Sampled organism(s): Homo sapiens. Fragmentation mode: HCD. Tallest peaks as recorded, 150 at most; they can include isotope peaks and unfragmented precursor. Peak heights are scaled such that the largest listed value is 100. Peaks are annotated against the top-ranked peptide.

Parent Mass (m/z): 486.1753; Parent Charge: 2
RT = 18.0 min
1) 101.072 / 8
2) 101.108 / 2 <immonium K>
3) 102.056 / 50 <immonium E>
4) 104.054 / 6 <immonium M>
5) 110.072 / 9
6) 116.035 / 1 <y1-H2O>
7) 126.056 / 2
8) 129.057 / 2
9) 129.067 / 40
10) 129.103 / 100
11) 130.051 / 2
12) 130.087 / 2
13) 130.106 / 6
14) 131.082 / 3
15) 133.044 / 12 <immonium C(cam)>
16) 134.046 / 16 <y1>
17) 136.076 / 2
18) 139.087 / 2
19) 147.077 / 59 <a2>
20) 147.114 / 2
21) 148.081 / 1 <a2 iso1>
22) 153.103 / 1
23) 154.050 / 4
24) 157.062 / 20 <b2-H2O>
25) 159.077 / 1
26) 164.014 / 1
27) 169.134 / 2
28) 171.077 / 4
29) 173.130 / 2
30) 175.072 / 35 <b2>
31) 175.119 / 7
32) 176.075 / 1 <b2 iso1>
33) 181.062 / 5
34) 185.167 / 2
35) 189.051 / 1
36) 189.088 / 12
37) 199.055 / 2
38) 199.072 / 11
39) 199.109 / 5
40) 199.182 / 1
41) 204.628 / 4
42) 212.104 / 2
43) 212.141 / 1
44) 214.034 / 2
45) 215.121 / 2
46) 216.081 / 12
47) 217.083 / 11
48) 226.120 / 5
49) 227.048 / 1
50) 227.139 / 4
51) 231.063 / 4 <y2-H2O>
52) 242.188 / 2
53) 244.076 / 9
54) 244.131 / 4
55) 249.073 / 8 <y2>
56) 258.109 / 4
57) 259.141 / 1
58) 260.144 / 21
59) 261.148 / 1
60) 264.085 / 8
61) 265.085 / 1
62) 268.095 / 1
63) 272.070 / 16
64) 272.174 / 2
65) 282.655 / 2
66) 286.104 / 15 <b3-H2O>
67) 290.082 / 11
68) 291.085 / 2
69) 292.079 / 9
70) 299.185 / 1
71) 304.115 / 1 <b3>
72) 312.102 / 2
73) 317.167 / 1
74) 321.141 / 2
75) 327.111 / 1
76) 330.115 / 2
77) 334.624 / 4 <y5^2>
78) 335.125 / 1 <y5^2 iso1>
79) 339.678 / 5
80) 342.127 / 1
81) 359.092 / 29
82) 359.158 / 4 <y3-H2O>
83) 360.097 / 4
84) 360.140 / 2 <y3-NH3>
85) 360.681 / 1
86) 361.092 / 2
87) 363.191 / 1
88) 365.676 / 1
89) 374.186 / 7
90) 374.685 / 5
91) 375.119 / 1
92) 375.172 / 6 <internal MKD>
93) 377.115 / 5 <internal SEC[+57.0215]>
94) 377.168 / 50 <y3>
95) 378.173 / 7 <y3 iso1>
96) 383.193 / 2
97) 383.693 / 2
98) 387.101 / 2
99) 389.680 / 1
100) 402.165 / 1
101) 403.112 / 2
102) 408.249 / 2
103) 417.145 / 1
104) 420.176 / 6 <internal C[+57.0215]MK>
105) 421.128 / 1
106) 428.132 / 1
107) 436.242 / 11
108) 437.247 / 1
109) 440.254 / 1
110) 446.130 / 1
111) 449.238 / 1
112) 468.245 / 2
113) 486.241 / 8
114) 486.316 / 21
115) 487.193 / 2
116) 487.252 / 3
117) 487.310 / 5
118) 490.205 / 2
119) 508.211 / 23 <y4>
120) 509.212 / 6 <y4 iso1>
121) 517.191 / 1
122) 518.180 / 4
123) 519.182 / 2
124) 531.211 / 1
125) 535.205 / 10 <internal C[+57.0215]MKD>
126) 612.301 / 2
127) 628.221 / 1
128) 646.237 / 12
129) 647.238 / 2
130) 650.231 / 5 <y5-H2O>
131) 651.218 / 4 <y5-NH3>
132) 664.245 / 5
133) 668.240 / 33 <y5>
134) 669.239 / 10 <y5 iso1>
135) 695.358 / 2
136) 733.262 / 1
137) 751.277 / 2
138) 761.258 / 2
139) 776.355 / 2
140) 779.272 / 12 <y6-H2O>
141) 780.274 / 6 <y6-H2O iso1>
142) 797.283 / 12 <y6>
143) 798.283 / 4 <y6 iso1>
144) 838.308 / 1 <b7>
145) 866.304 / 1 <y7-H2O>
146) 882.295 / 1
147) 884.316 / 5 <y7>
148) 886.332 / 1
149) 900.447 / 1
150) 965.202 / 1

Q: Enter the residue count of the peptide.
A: Residue count: 8.

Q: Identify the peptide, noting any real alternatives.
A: SSEC[+57.0215]MKDD
Probability: 0.90

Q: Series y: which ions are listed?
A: y1, y2, y3, y4, y5, y6 and y7.

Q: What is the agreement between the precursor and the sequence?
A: The m/z should be 486.1759 in theory, so the error is -1.2 ppm.